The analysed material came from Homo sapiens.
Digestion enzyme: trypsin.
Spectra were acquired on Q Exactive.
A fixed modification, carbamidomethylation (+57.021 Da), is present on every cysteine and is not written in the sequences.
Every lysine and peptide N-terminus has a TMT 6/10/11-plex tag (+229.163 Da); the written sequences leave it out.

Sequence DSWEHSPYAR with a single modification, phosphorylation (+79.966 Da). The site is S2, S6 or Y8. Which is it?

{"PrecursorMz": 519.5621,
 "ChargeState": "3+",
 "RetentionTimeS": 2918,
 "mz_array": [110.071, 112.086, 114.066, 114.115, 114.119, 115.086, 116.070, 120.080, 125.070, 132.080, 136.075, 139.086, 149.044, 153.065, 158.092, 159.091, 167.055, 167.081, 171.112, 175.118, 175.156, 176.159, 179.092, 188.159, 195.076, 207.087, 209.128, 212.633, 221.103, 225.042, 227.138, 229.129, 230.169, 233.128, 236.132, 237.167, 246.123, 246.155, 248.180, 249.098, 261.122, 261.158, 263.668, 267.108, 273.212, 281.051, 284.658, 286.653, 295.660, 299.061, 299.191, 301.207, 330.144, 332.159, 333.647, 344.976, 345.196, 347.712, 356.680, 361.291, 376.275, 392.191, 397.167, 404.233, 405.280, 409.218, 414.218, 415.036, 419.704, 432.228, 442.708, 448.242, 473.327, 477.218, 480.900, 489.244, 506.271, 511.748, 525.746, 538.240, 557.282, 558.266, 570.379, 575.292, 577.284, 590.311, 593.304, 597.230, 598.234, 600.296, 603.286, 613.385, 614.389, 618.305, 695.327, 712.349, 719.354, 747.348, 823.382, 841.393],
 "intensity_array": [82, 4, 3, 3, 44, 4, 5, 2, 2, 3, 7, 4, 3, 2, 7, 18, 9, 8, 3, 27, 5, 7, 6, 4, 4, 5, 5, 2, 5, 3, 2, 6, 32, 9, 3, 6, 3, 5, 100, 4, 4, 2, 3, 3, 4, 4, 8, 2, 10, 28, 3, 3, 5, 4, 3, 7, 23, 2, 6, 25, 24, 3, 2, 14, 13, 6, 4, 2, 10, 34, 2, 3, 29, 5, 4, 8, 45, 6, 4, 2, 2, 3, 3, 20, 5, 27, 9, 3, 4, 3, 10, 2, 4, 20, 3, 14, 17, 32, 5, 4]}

The peptide is DSWEHS[+79.9663]PYAR; the site is S6. Placement on S6 fits y3+ at 409.218 and y4+ at 506.271; placement on Y8 does not. A modification at S6 accounts for b2+ at 432.228, b3+ at 618.305 and b4+ at 747.348, whereas one at S2 does not.

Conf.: near certain, 99%
Peak labels:
110.071 H immonium
112.086 R-NH3 immonium
136.075 Y immonium
158.092 y1-NH3+
159.091 W immonium
175.118 y1+
229.129 y2-NH3+
230.169 whole tag
233.128 int PY-CO
246.155 y2+
249.098 int EH-H2O
261.122 int PY
267.108 int EH
332.159 int PYA
345.196 b1+
356.680 y6-H3PO4++
392.191 y3-NH3+
404.233 a2+
409.218 y3+
414.218 b2-H2O+
432.228 b2+
442.708 b5++
477.218 b6-H3PO4++
489.244 y4-NH3+
506.271 y4+
525.746 b7-H3PO4++
575.292 y5-H3PO4+
590.311 a3+
598.234 y9-NH3++
600.296 b3-H2O+
618.305 b3+
712.349 y6-H3PO4+
719.354 a4+
747.348 b4+
841.393 y7-H3PO4+